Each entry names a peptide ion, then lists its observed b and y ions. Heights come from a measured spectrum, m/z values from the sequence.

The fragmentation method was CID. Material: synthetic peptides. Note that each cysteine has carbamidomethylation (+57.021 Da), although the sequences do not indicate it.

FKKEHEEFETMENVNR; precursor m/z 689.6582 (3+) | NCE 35
- 251.64=10 (y4^2+)
- 267.16=20 (b4^2+)
- 276.17=90 (b2)
- 289.16=100 (y2)
- 316.16=50 (y5^2+)
- 335.69=20 (b5^2+)
- 381.68=40 (y6^2+)
- 388.23=110 (y3)
- 400.21=70 (b6^2+)
- 404.27=30 (b3)
- 432.21=40 (y7^2+)
- 464.73=180 (b7^2+)
- 502.27=430 (y4)
- 533.31=60 (b4)
- 538.26=390 (b8^2+)
- 570.26=40 (y9^2+)
- 602.79=999 (b9^2+)
- 631.32=889 (y5)
- 634.78=40 (y10^2+)
- 653.31=709 (b10^2+)
- 670.37=150 (b5)
- 718.83=719 (b11^2+)
- 762.36=529 (y6)
- 767.83=140 (y12^2+)
- 783.35=480 (b12^2+)
- 799.41=90 (b6)
- 832.35=90 (y13^2+)
- 840.37=160 (b13^2+)
- 863.40=709 (y7)
- 889.91=240 (b14^2+)
- 896.40=599 (y14^2+)
- 928.45=100 (b7)
- 946.93=50 (b15^2+)
- 960.45=40 (y15^2+)
- 992.45=220 (y8)
- 1075.52=50 (b8)
- 1139.52=140 (y9)
- 1204.56=90 (b9)
- 1268.56=30 (y10)
- 1305.61=30 (b10)
- 1397.60=10 (y11)

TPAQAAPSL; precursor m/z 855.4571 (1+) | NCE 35
- 316.19=84 (y3)
- 387.22=42 (y4)
- 398.20=105 (b4)
- 469.24=168 (b5)
- 540.28=999 (b6)
- 586.32=53 (y6)
- 637.33=42 (b7)
- 657.36=53 (y7)
- 724.36=84 (b8)
- 754.41=21 (y8)

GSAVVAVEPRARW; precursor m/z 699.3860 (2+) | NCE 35
- 216.10=114 (b3)
- 315.17=200 (b4)
- 361.20=29 (y2)
- 407.72=29 (y6^2+)
- 414.23=114 (b5)
- 432.24=114 (y3)
- 457.25=143 (y7^2+)
- 485.27=228 (b6)
- 492.77=143 (y8^2+)
- 519.29=29 (b11^2+)
- 542.31=171 (y9^2+)
- 584.34=143 (b7)
- 588.34=57 (y4)
- 591.84=143 (y10^2+)
- 597.34=457 (b12^2+)
- 627.36=200 (y11^2+)
- 670.88=114 (y12^2+)
- 685.39=999 (y5)
- 713.38=86 (b8)
- 814.43=114 (y6)
- 913.50=143 (y7)
- 966.54=114 (b10)
- 984.54=228 (y8)
- 1037.57=57 (b11)
- 1083.61=143 (y9)

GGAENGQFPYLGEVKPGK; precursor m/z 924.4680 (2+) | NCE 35
- 301.19=210 (y3)
- 315.13=20 (b4)
- 429.17=120 (b5)
- 486.19=30 (b6)
- 495.78=20 (y9^2+)
- 528.35=100 (y5)
- 544.31=20 (y10^2+)
- 614.25=50 (b7)
- 617.85=20 (y11^2+)
- 657.39=60 (y6)
- 681.87=40 (y12^2+)
- 710.39=80 (y13^2+)
- 714.41=280 (y7)
- 761.32=110 (b8)
- 774.38=10 (b15^2+)
- 822.90=10 (b16^2+)
- 827.50=120 (y8)
- 831.93=120 (y15^2+)
- 851.42=50 (b17^2+)
- 858.37=50 (b9)
- 867.45=30 (y16^2+)
- 895.96=20 (y17^2+)
- 990.56=60 (y9)
- 1021.44=40 (b10)
- 1087.61=999 (y10)
- 1134.52=220 (b11)
- 1191.54=20 (b12)
- 1234.68=430 (y11)
- 1320.59=90 (b13)
- 1362.74=60 (y12)
- 1419.65=190 (b14)
- 1533.81=40 (y14)
- 1547.75=250 (b15)
- 1644.80=170 (b16)
- 1701.82=30 (b17)